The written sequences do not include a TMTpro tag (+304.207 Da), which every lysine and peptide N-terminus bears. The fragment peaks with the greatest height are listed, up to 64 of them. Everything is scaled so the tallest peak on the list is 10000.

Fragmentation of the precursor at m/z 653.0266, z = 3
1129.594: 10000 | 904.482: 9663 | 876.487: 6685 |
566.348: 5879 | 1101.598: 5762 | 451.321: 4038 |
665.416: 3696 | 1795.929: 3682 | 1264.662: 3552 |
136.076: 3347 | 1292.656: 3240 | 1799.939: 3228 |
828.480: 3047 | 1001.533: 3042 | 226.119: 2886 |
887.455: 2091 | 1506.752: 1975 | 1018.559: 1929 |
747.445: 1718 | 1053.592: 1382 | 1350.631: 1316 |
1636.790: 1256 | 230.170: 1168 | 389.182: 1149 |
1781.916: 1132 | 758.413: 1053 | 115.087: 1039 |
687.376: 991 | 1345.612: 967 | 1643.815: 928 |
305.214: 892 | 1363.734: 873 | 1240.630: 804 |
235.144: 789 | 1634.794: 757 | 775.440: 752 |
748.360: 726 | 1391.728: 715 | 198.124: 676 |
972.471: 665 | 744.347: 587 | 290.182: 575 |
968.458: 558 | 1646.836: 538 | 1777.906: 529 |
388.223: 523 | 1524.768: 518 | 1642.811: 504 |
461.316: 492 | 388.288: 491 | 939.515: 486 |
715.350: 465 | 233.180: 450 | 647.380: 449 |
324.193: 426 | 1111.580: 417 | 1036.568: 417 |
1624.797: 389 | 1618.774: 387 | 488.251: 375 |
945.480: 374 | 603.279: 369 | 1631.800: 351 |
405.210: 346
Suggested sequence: RGEGAEPQYVDK
Match confidence: secure
Modified residues: only the fixed ones
Mass error: +0.9 ppm
Matched intensity: 75%
Bonds covered: 9 of 11
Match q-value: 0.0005
Organism: Homo sapiens
Observed mass: 1956.058 Da
Residues the ladder does not order: G2-E3, G4-A5
Fragment assignments:
* 451.321 = y(1)
* 566.348 = y(2)
* 665.416 = y(3)
* 828.480 = y(4)
* 1053.592 = y(6)
* 461.316 = b(1)
* 647.380 = b(3)
* 324.193 = b(3)++
* 775.440 = b(5)
* 388.223 = b(5)++
* 904.482 = b(6)
* 1001.533 = b(7)
* 1129.594 = b(8)
* 1292.656 = b(9)
* 1391.728 = b(10)
* 1506.752 = b(11)
* 939.515 = y(5)-NH3
* 1036.568 = y(6)-NH3
* 687.376 = b(4)-NH3
* 758.413 = b(5)-NH3
* 887.455 = b(6)-NH3
* 1111.580 = b(8)-H2O
* 747.445 = a(5)
* 876.487 = a(6)
* 1101.598 = a(8)
* 1264.662 = a(9)
* 1363.734 = a(10)
* 198.124 = internal PQ-CO
* 226.119 = internal PQ
* 389.182 = internal PQY
* 488.251 = internal PQYV
* 603.279 = internal PQYVD
* 136.076 = imm Y
* 305.214 = intact tag

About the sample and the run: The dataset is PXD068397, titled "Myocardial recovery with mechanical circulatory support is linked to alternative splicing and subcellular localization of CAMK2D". The sample was sourced from Homo sapiens. Protein cleavage by trypsin. The measurements were made on Q Exactive HF-X. Fragments with a clear isotope pattern were recalculated as singly charged ions.